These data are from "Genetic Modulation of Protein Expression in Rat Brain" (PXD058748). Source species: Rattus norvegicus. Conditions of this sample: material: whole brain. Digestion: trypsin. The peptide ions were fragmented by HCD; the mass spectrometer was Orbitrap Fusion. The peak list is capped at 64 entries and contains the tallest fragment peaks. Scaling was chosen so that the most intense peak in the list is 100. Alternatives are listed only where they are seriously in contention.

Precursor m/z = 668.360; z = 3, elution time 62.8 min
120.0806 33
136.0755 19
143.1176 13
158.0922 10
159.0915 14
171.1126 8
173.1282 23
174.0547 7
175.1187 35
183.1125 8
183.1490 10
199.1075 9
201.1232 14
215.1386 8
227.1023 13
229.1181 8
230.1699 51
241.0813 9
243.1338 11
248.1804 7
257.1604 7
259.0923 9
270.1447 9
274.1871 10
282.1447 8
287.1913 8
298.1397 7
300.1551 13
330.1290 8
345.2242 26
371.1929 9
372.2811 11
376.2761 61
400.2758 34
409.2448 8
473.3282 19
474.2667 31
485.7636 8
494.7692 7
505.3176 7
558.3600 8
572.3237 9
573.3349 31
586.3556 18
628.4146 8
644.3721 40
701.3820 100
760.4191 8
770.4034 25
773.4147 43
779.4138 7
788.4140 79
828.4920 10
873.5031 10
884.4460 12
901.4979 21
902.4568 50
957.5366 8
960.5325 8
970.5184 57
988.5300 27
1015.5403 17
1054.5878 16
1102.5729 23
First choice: [TMT6plex]-GLWDSLSIEEAVEAVR
Estimated probability: 0.99
Chemical formula: C86[13C]4H144N21[15N]O29
Calculated monoisotopic mass: 2002.0574 Da
Explained intensity: 77%
Bonds covered: 15 of 15
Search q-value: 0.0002
Residues the ladder does not order: none
Peak assignments: internal-AV-CO at 143.12 | y1-NH3 at 158.09 | immonium W at 159.09 | internal-AV at 171.11 | internal-SL-CO at 173.13 | y1 at 175.12 | internal-SL-H2O at 183.11 | internal-SL at 201.12 | internal-IE-CO at 215.14 | internal-VE at 229.12 | whole tag at 230.17 | internal-EE-H2O at 241.08 | internal-IE at 243.13 | y2-NH3 at 257.16 | internal-EE at 259.09 | y2 at 274.19 | internal-EAV-H2O at 282.14 | b1 at 287.19 | internal-EAV at 300.16 | internal-EEA at 330.13 | y3 at 345.22 | internal-AVEA at 371.19 | a2 at 372.28 | b2 at 400.28 | y4 at 474.27 | a3 at 558.36 | y5 at 573.33 | b3 at 586.36 | y6 at 644.37 | b4 at 701.38 | a5 at 760.42 | b5-H2O at 770.40 | y7 at 773.41 | b5 at 788.41 | a6 at 873.50 | y8-H2O at 884.45 | b6 at 901.50 | y8 at 902.46 | a7 at 960.53 | b7-H2O at 970.52 | b7 at 988.53 | y9 at 1015.54 | y10 at 1102.57